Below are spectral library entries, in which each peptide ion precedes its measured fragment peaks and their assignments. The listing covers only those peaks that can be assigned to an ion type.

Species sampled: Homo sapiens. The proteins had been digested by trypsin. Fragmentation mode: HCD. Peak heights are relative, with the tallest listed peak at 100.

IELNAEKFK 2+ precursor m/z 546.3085
'102.0553','6' [immonium E]
'120.0813','7' [immonium F]
'129.1025','24' [y1-H2O]
'130.0868','9' [y1-NH3]
'147.1128','15' [y1]
'186.0883','7' [internal NA]
'215.1392','79' [a2]
'228.1346','5' [internal LN]
'243.1340','89' [b2]
'294.1812','9' [y2]
'315.1299','4' [internal NAE]
'356.2180','6' [b3]
'368.7056','3' [y6++]
'416.7343','3' [y7-NH3++]
'422.2767','12' [y3]
'425.2455','29' [y7++]
'428.2165','8' [internal ELNA]
'480.7614','17' [y8-H2O++]
'489.7665','20' [y8++]
'533.3103','4' [y4-H2O]
'537.7963','5' [prec-NH3++]
'551.3219','10' [y4]
'622.3554','21' [y5]
'719.3757','6' [y6-NH3]
'736.3996','41' [y6]
'831.4714','3' [y7-H2O]
'832.4564','8' [y7-NH3]
'849.4836','100' [y7]
'945.5080','3' [b8]
'960.5101','5' [y8-H2O]
'961.5154','6' [y8-H2O isotope]
'978.5275','37' [y8]
Posterior probability: 99%

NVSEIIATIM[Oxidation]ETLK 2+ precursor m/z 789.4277
'130.0865','1' [y1-NH3]
'147.1133','2' [y1]
'186.1243','100' [a2]
'189.0891','2' [internal SE-CO]
'197.0923','2' [b2-NH3]
'214.1192','69' [b2]
'217.0827','16' [internal SE]
'227.1754','2' [internal II]
'283.1409','13' [b3-H2O]
'301.1522','12' [b3]
'312.1564','2' [internal SEI-H2O]
'330.1675','24' [internal SEI]
'361.2439','6' [y3]
'412.1833','31' [b4-H2O]
'430.1940','30' [b4]
'443.2522','3' [internal SEII]
'490.2898','10' [y4]
'515.2845','9' [a5]
'525.2690','7' [b5-H2O]
'526.2549','3' [b5-NH3]
'543.2787','20' [b5]
'573.3268','6' [y5-CH4SO]
'637.3253','17' [y5]
'656.3630','7' [b6]
'750.4060','12' [y6]
'787.4584','17' [y7-CH4SO]
'851.4586','31' [y7]
'858.4940','22' [y8-CH4SO]
'904.4951','2' [y8-H2O]
'922.4933','78' [y8]
'971.5780','25' [y9-CH4SO]
'1017.5609','6' [y9-H2O]
'1035.5790','57' [y9]
'1084.6617','9' [y10-CH4SO]
'1148.6665','20' [y10]
'1277.6981','10' [y11]
'1300.7452','18' [y12-CH4SO]
'1364.7408','31' [y12]
Posterior probability: 99%

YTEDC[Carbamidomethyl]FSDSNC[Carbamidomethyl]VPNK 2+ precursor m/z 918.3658
'129.1027','1' [y1-H2O]
'136.0754','7' [immonium Y]
'147.1128','4' [y1]
'212.1028','7' [internal PN]
'237.1236','10' [a2]
'244.1288','1' [y2-NH3]
'247.1078','10' [b2-H2O]
'261.1554','6' [y2]
'265.1183','12' [b2]
'340.1971','4' [y3-H2O]
'341.1812','7' [y3-NH3]
'346.1243','2' [internal TED]
'358.2085','100' [y3]
'376.1518','8' [b3-H2O]
'387.0953','2' [internal EDC[Carbamidomethyl]-H2O]
'394.1617','2' [b3]
'405.1069','2' [internal EDC[Carbamidomethyl]]
'457.2768','7' [y4]
'506.1578','2' [internal TEDC[Carbamidomethyl]]
'509.1890','8' [b4]
'617.3077','5' [y5]
'651.2110','2' [b5-H2O]
'669.2216','4' [b5]
'731.3510','2' [y6]
'816.2888','1' [b6]
'818.3845','10' [y7]
'909.3669','1' [prec-H2O++]
'909.8559','2' [prec-NH3++]
'933.4059','8' [y8]
'1018.3494','2' [b8]
'1020.4423','29' [y9]
'1167.5127','16' [y10]
'1327.5397','9' [y11]
'1442.5714','12' [y12]
'1478.5356','2' [b12]
'1571.5953','7' [y13]
Posterior probability: 99%

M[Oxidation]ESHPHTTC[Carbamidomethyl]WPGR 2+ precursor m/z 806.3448
'110.0715','6' [immonium H]
'175.1189','4' [y1]
'225.0975','5' [internal SH]
'235.1199','2' [internal HP]
'277.0838','2' [b2]
'312.1662','3' [y3-NH3]
'329.1917','9' [y3]
'364.1186','3' [b3]
'437.1767','8' [b4-CH4SO]
'473.1809','8' [a4]
'483.1656','12' [b4-H2O]
'501.1754','19' [b4]
'507.7227','2' [y8++]
'515.2755','2' [y4]
'556.2547','9' [y9++]
'624.7878','3' [y10++]
'668.3044','15' [y11++]
'675.3039','2' [y5]
'735.2900','2' [b6]
'774.3450','100' [prec-CH4SO++]
'797.3342','16' [prec-H2O++]
'797.8259','11' [prec-NH3++]
'877.3962','9' [y7]
'1014.4515','6' [y8]
'1111.5139','60' [y9]
Posterior probability: 99%